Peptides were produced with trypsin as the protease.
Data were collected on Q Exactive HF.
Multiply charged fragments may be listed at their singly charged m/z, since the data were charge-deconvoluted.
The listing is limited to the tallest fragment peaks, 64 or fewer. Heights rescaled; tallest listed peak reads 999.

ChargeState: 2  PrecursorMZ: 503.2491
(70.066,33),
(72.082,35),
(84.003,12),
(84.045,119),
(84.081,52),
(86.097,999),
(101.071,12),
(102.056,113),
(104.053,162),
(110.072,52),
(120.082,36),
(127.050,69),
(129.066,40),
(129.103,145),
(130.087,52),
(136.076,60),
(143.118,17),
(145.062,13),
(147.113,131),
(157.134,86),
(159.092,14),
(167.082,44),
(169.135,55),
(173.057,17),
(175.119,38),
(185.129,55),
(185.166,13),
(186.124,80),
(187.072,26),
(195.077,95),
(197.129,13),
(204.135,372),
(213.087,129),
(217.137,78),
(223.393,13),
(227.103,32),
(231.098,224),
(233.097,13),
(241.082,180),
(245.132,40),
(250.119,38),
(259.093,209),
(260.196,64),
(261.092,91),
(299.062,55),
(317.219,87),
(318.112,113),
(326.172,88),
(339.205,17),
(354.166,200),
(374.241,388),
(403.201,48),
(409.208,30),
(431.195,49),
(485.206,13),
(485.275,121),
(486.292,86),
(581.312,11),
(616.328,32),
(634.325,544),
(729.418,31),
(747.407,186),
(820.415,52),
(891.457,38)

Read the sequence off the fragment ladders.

The precursor at m/z 503.2491 with charge 2+ has a neutral mass of 1004.484 Da.

In the y series, reading runs from the C-terminus and begins at water plus a proton (19.018):
y1 147.113: +128.095 = K
y2 204.135: +57.022 = G
y3 317.219: +113.084 = L/I
y4 374.241: +57.022 = G
y6 634.325: +260.084 = a gap that fits E + M (order open)
y7 747.407: +113.082 = L/I
Mass difference, last y ion to MH+: 258.08 = a mass that would fit E + E

These singly charged ions give only part of the sequence: [258.08]L[260.084]GLGK. Any L could be I.

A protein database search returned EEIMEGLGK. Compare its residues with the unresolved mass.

Gap 258.08 -> EE (258.085)
Gap 260.084 -> ME (260.083)
Total: 1004.485 Da calculated, 1004.484 Da from the precursor.

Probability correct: 99%
Assigned peaks: 84.045 [immonium E-H2O] | 84.081 [immonium K-NH3] | 86.097 [immonium L/I] | 102.056 [a1] | 104.053 [immonium M] | 129.103 [y1-H2O] | 130.087 [y1-NH3] | 147.113 [y1] | 186.124 [y2-H2O] | 187.072 [int. EG] | 204.135 [y2] | 217.137 [int. IM-CO] | 231.098 [a2] | 233.097 [int. ME-CO] | 241.082 [b2-H2O] | 245.132 [int. IM] | 259.093 [b2] | 261.092 [int. ME] | 317.219 [y3] | 318.112 [int. MEG] | 354.166 [b3-H2O] | 374.241 [y4] | 431.195 [int. IMEG] | 485.206 [b4-H2O] | 485.275 [y5-H2O] | 634.325 [y6] | 747.407 [y7]